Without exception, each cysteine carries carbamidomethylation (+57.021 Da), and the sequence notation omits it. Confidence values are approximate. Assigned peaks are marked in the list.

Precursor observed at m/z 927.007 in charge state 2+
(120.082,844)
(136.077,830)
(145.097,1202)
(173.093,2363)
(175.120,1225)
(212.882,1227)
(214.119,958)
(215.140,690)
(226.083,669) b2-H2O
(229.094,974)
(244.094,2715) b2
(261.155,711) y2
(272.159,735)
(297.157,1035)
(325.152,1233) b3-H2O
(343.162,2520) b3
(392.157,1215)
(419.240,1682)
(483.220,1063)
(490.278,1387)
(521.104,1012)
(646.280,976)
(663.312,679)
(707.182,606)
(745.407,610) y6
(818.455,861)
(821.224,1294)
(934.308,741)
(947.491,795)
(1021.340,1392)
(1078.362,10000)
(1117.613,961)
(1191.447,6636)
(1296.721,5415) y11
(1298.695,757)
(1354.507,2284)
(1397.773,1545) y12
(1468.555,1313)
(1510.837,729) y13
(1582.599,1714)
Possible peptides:
1. ENVLTPNINILEEINK - 0.90
Calculated monoisotopic mass: 1851.9942 Da | Bonds covered: 6 of 15 | Termini: one end was not made by the enzyme | Order not shown by the fragments: E1-N2, P6-I10, L11-I14, N15-K16

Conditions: Sample from Danio rerio. Sample details: material: gastrointestinal tract. Protease for the digest: trypsin. Measured on Q Exactive HF (HCD).